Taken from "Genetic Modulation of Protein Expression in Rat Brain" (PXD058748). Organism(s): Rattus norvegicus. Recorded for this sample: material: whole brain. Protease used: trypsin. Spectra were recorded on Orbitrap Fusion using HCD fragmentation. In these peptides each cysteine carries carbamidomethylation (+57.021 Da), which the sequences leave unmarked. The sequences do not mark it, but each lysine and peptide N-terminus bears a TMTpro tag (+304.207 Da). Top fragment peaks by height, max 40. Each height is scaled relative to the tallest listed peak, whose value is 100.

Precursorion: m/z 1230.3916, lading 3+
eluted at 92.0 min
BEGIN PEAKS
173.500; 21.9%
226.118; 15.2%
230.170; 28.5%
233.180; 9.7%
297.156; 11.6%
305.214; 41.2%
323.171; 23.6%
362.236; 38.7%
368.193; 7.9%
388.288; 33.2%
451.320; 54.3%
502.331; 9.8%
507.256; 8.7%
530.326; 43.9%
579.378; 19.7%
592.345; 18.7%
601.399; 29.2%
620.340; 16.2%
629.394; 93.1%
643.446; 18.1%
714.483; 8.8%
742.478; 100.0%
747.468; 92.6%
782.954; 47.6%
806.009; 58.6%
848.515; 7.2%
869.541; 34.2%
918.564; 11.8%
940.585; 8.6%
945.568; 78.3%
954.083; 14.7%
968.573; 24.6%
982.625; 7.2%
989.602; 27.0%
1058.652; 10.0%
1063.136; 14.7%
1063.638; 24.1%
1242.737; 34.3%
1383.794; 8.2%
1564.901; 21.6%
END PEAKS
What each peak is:
y1 +K 451.32
y2 +Q 579.38
y4 +PA 747.47
y5 +T 848.52
y6 +P 945.57
y7 +L 1058.65
y9 +PS 1242.74
y12 +PPQ 1564.90
y12^2 782.95
b1 +G 362.24
b3 +PA 530.33
b4 +V 629.39
b5 +L 742.48
b7 +PE 968.57
b10^2 +PLK 806.01
b12^2 +PQ 918.56
b13^2 +A 954.08
b14^2 +A 989.60
b15^2 +F 1063.14
a3 502.33
a4 601.40
a5 714.48
a7 940.59
internal PQ 226.12
internal PQA 297.16
internal PPQ 323.17
internal PQAA 368.19
internal PPQPS 507.26
internal PPQPSL 620.34
internal PLK 643.45
internal PEPLK 869.54
intact tag 305.21
b15^2 iso1 1063.64
Leading candidate: GPAVLPEPLKPQAAFPPQPSLPTPAQK - confident
Mods: only the fixed ones; Elemental formula: C154[13C]21H281N35[15N]6O44; Calculated monoisotopic mass: 3688.1538 Da; Precursor mass error: -0.2 ppm; Bond coverage: 17 of 26; Protein: Synaptojanin-1 (Synj1, Q62910); Protein's organism: Rattus norvegicus; Observed mass: 3688.153 Da; Residues the ladder does not order: P2-A3, P6-E7, P8-K10, P11-Q12, P16-Q18, P19-S20, P24-A25